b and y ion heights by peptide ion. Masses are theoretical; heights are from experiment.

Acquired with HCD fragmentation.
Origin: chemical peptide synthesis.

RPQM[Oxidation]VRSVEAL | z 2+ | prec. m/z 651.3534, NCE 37
	132.102		46 (y1)
	203.139		35 (y2)
	254.161		13 (b2)
	332.182		6 (y3)
	392.716		13 (b6++)
	431.250		15 (y4)
	436.232		15 (b7++)
	518.282		100 (y5)
	529.255		7 (b4)
	550.287		20 (b9++)
	585.806		10 (b10++)
	628.324		10 (b5)
	674.383		13 (y6)
	773.452		25 (y7)
	1145.598		10 (y10)

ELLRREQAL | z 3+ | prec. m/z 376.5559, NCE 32
	132.102		99 (y1)
	203.139		12 (y2)
	243.134		5 (b2)
	334.714		13 (b5++)
	386.725		24 (y6++)
	399.235		100 (b6++)
	443.267		59 (y7++)
	463.264		54 (b7++)
	498.783		4 (b8++)
	499.809		29 (y8++)
	512.319		6 (b4)

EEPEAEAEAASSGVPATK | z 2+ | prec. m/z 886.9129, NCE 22
	147.113		2 (y1)
	248.160		3 (y2)
	259.092		4 (b2)
	319.198		2 (y3)
	416.250		64 (y4)
	485.188		2 (b4)
	556.225		5 (b5)
	572.340		5 (y6)
	644.823		2 (y14++)
	659.372		13 (y7)
	685.268		7 (b6)
	746.404		19 (y8)
	756.305		7 (b7)
	757.870		100 (y16++)
	817.441		15 (y9)
	885.347		6 (b8)
	888.479		14 (y10)
	956.384		7 (b9)
	1017.521		9 (y11)
	1027.422		5 (b10)
	1088.558		18 (y12)
	1114.453		4 (b11)
	1217.601		9 (y13)
	1288.638		7 (y14)
	1357.575		15 (b14)
	1514.733		5 (y16)

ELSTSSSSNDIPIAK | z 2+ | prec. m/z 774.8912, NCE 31
	147.113		11 (y1)
	218.150		18 (y2)
	243.134		17 (b2)
	330.166		5 (b3)
	331.234		2 (y3)
	428.287		100 (y4)
	541.371		11 (y5)
	656.398		3 (y6)
	710.370		2 (y14++)
	770.441		8 (y7)
	857.473		12 (y8)
	944.505		15 (y9)
	1031.537		15 (y10)
	1118.569		15 (y11)
	1219.616		8 (y12)
	1306.649		14 (y13)

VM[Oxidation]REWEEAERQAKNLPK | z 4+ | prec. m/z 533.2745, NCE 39
	147.113		28 (y1)
	202.110		1 (b3++)
	244.166		100 (y2)
	247.111		1 (b2)
	266.631		3 (b4++)
	357.250		6 (y3)
	359.671		4 (b5++)
	385.560		1 (y10+++)
	403.212		3 (b3)
	424.192		2 (b6++)
	428.574		1 (y11+++)
	471.293		4 (y4)
	477.796		2 (y8++)
	488.713		1 (b7++)
	532.255		9 (b4)
	542.317		2 (y9++)
	577.836		9 (y10++)
	591.949		1 (b14+++)
	628.662		4 (y15+++)
	642.357		12 (y11++)
	677.674		6 (y16+++)
	706.878		5 (y12++)
	718.334		7 (b5)
	766.352		1 (b12++)
	799.918		1 (y13++)
	830.399		2 (b13++)
	847.377		3 (b6)
	864.439		1 (y14++)

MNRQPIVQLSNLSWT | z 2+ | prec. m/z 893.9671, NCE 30
	120.066		7 (y1)
	306.145		48 (y2)
	402.192		36 (b3)
	484.261		9 (b8++)
	530.250		56 (b4)
	540.803		15 (b9++)
	584.319		13 (b10++)
	641.340		31 (b11++)
	697.882		49 (b12++)
	707.336		9 (y6)
	740.387		62 (b6)
	741.398		34 (b13++)
	820.420		17 (y7)
	834.438		14 (b14++)
	839.456		100 (b7)
	948.479		11 (y8)
	967.514		74 (b8)
	1080.598		38 (b9)
	1167.630		22 (b10)
	1281.673		31 (b11)
	1394.757		35 (b12)
	1481.789		41 (b13)

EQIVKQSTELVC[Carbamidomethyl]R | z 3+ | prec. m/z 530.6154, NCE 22
	175.119		4 (y1)
	217.613		10 (y3++)
	258.108		22 (b2)
	274.155		21 (y4++)
	335.150		33 (y2)
	338.676		3 (y5++)
	371.193		5 (b3)
	389.200		17 (y6++)
	434.218		70 (y3)
	522.272		15 (b9++)
	547.302		77 (y4)
	560.793		89 (y9++)
	610.327		84 (y10++)
	666.869		100 (y11++)
	676.345		66 (y5)
	777.392		18 (y6)
	864.424		5 (y7)

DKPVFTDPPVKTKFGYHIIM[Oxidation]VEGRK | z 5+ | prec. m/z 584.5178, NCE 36
	147.113		80 (y1)
	180.621		3 (y3++)
	244.129		40 (b2)
	294.677		3 (y5++)
	341.182		6 (b3)
	360.235		38 (y3)
	366.874		4 (y9+++)
	368.195		10 (y6++)
	424.737		12 (y7++)
	440.250		23 (b4)
	481.279		13 (y8++)
	489.278		35 (y4)
	549.808		14 (y9++)
	565.640		5 (y14+++)
	587.319		21 (b5)
	588.346		39 (y5)
	608.338		9 (y15+++)
	612.835		10 (b11++)
	631.340		6 (y10++)
	641.361		12 (y16+++)
	659.850		12 (y11++)
	663.359		20 (b12++)
	673.712		47 (y17+++)
	688.366		15 (b6)
	706.063		100 (y18+++)
	733.385		21 (y12++)
	735.382		30 (y6)
	744.405		5 (y19+++)
	778.088		5 (y20+++)
	797.432		8 (y13++)
	803.393		25 (b7)
	827.110		14 (y21+++)
	847.956		14 (y14++)
	848.466		37 (y7)
	912.003		12 (y15++)
	961.538		13 (y16++)
	961.550		13 (y8)
	1010.064		6 (y17++)
	1058.590		11 (y18++)

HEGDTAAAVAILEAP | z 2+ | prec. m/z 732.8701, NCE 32
	116.071		33 (y1)
	187.108		27 (y2)
	377.162		22 (b8++)
	426.696		69 (b9++)
	462.215		100 (b10++)
	518.757		35 (b11++)
	575.299		7 (b12++)
	682.279		7 (b7)
	753.316		27 (b8)
	852.385		24 (b9)
	923.422		82 (b10)
	1036.506		45 (b11)
	1149.590		6 (b12)
	1278.632		6 (b13)

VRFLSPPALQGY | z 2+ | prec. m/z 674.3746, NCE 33
	182.081		28 (y1)
	239.103		17 (y2)
	256.177		4 (b2)
	350.711		17 (b6++)
	367.161		9 (y3)
	399.237		14 (b7++)
	403.245		2 (b3)
	434.756		23 (b8++)
	480.245		3 (y4)
	491.298		11 (b9++)
	516.329		14 (b4)
	555.327		5 (b10++)
	583.838		11 (b11++)
	603.361		59 (b5)
	648.335		4 (y6)
	700.414		3 (b6)
	745.388		34 (y7)
	797.467		1 (b7)
	832.420		2 (y8)
	868.504		100 (b8)
	981.588		61 (b9)
	1109.647		15 (b10)
	1166.668		4 (b11)

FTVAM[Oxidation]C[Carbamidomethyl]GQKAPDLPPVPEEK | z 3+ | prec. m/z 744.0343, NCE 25
	147.113		5 (y1)
	249.123		24 (b2)
	276.155		8 (y2)
	348.192		4 (b3)
	398.216		70 (y7++)
	419.229		5 (b4)
	454.758		3 (y8++)
	502.251		36 (y4)
	520.239		11 (b9++)
	555.757		31 (b10++)
	560.798		36 (y10++)
	566.264		4 (b5)
	596.316		3 (y11++)
	601.319		3 (y5)
	660.364		6 (y12++)
	661.797		13 (b12++)
	698.372		23 (y6)
	718.339		19 (b13++)
	752.904		6 (y14++)
	766.865		5 (b14++)
	795.425		100 (y7)
	832.919		15 (y15++)
	906.437		16 (y16++)
	908.509		14 (y8)
	911.375		11 (b8)
	941.956		40 (y17++)
	991.490		43 (y18++)
	1023.536		6 (y9)
	1039.470		4 (b9)
	1042.014		11 (y19++)
	1042.495		11 (b19++)
	1110.507		26 (b10)
	1120.589		52 (y10)
	1435.671		20 (b13)